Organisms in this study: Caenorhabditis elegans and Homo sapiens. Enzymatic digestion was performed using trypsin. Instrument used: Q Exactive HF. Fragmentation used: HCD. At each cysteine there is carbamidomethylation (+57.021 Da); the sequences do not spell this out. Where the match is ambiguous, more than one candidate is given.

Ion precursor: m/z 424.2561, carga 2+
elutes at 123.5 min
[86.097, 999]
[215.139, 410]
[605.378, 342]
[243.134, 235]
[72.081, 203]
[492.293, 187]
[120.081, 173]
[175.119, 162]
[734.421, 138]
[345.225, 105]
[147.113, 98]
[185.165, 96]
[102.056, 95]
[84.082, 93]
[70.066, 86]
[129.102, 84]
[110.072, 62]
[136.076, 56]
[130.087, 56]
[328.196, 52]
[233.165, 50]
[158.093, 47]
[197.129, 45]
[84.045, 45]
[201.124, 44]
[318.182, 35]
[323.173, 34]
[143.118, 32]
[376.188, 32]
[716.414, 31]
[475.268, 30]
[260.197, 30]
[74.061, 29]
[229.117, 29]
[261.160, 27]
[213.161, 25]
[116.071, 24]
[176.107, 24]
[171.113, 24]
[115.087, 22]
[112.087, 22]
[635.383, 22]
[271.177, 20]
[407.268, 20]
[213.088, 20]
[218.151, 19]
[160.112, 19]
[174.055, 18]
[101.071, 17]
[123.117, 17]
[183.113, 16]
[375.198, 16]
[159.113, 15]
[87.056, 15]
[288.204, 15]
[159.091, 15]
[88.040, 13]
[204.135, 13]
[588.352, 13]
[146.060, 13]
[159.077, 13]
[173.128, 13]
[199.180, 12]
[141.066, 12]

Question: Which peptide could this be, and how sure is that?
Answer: LELFGLR
Certainty: 0.99

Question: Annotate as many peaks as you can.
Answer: imm L/I 86.10, a2 215.14, y5 605.38, b2 243.13, y4 492.29, imm F 120.08, y1 175.12, y6 734.42, y3 345.23, imm E 102.06, y3-NH3 328.20, internal LF-CO 233.17, y1-NH3 158.09, imm E-H2O 84.05, internal LFG 318.18, internal GL-CO 143.12, y6-H2O 716.41, y4-NH3 475.27, internal LF 261.16, internal GL 171.11, imm R-NH3 112.09, y2-NH3 271.18, y2 288.20, y5-NH3 588.35

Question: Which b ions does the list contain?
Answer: b2.

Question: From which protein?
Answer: Uncharacterized protein (CELE_K08E4.3, H2FLH0, Caenorhabditis elegans), residues 251 to 257.

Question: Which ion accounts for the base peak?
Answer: The annotation at m/z 86.097 is imm L/I, which stands for the immonium ion of leucine or isoleucine.